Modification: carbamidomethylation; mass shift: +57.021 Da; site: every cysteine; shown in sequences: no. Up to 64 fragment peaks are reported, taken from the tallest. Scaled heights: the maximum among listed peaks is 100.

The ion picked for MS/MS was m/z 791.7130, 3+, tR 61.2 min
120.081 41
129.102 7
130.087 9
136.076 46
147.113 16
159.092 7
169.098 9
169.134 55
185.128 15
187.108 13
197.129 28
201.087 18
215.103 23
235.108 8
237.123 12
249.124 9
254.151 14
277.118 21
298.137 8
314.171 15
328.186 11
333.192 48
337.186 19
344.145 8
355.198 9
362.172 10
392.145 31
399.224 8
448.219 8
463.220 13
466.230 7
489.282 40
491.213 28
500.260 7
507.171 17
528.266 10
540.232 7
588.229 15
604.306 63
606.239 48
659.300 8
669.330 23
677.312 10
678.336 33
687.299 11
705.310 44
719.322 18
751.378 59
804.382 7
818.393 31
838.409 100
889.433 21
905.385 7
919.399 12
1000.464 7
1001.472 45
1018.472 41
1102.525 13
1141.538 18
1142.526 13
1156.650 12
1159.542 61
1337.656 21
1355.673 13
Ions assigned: y1 = 147.113, y2 = 333.192, y4 = 489.282, y5 = 604.306, y6 = 751.378, y7 = 838.409, y8 = 1001.472, y9 = 1102.525, y10 = 1159.542, y12 = 1355.673, y12++ = 678.336, b2 = 215.103, b3 = 362.172, b4 = 491.213, b5 = 606.239, b6 = 705.310, b7 = 818.393, b8 = 889.433, b9 = 1018.472, y1-H2O = 129.102, y1-NH3 = 130.087, y10-H2O = 1141.538, y12-H2O = 1337.656, y12-H2O++ = 669.330, b5-H2O = 588.229, b6-H2O = 687.299, b9-H2O = 1000.464, a2 = 187.108, a4 = 463.220, a6 = 677.312, int. PV-CO = 169.134, int. IA = 185.128, int. PV = 197.129, int. AE = 201.087, int. SF = 235.108, int. FE-CO = 249.124, int. PVG = 254.151, int. FE = 277.118, int. AEP = 298.137, int. IAE = 314.171, int. DVI = 328.186, int. EDV = 344.145, int. PVGT = 355.198, int. DFE = 392.145, int. DVIA = 399.224, int. DFED = 507.171, immonium F = 120.081, immonium Y = 136.076, immonium W = 159.092
Likeliest peptide: VDFEDVIAEPVGTYSFDGVWK (99%)
Modifications: none | Precursor mass error: -1.7 ppm | Cleavages seen: 17 of 20 | From protein: Caveolin-3 (CAV3, P56539) | Precursor neutral mass: 2372.117 Da | Stretches of unproven order: V1-D2, P10-V11, G18-V19

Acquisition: Organism: Homo sapiens. Proteins were proteolysed with trypsin. Which fragmentation method? HCD.